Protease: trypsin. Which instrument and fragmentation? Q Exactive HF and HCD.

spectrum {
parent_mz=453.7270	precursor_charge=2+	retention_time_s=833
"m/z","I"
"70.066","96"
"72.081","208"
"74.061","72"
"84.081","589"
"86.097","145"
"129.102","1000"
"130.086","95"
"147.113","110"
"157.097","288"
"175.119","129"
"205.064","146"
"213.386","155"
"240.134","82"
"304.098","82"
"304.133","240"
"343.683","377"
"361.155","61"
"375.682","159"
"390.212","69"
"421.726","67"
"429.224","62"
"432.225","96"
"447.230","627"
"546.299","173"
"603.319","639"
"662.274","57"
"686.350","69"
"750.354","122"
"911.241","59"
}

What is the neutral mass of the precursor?
The neutral mass is 905.439 Da, from (m/z − 1.00728) × 2.

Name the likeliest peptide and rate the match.
GVM(ox)GVGTNR (0.99)

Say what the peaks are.
mz,ion
72.081,imm(V)
74.061,imm(T)
129.102,a(2)
157.097,b(2)
175.119,y(1)
205.064,internal M(ox)G
240.134,b(3)-CH4SO
304.133,b(3)
343.683,y(7)-CH4SO^2+
361.155,b(4)
375.682,y(7)^2+
390.212,y(3)
421.726,precursor-CH4SO^2+
429.224,y(4)-H2O
447.230,y(4)
546.299,y(5)
603.319,y(6)
750.354,y(7)